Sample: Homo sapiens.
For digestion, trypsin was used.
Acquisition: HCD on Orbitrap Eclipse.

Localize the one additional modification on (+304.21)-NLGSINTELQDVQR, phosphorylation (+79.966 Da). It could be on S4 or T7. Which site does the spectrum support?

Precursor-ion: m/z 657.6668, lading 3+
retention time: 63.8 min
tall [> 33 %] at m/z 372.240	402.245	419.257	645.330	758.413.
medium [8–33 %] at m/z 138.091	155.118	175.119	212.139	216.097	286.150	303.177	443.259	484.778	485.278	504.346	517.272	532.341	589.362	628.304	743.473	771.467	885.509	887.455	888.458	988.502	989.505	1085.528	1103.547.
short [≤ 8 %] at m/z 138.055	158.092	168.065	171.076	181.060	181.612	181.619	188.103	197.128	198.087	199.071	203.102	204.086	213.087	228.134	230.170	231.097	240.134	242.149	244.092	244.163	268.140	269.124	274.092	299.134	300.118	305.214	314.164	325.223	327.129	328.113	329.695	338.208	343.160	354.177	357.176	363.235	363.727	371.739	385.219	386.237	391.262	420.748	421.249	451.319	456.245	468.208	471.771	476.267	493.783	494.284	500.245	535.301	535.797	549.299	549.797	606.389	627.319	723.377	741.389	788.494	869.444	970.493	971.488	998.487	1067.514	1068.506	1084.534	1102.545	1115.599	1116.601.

Placement on S4 fits y8 at 988.502 and y9 at 1102.545; placement on T7 does not. S4 carries the modification: (+304.21)-NLGS(+79.97)INTELQDVQR.

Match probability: 99%
Fragment annotation:
y1-17	158.092
y1	175.119
NT-28 internal	188.103
NT-18 internal	198.087
TE-28 internal	203.102
TE-18 internal	213.087
NT internal	216.097
IN internal	228.134
TE internal	231.097
LQ internal	242.149
QD internal	244.092
y2-17	286.150
y2	303.177
cleaved tag	305.214
y5-18^2	314.164
QDV internal	343.160
LQD internal	357.176
y3-17	385.219
a1	391.262
y3	402.245
b1	419.257
LQDV internal	456.245
y4-17	500.245
a2	504.346
y4	517.272
b2	532.341
b3	589.362
y5-18	627.319
y5-17	628.304
y5	645.330
y6-17	741.389
y6	758.413
b5-98	771.467
b5	869.444
b6-98	885.509
y7	887.455
y8-18	970.493
y8-18 M+1	971.488
y8	988.502
b7-17	1067.514
b7	1084.534
y9-17	1085.528
y9	1102.545
b8-98	1115.599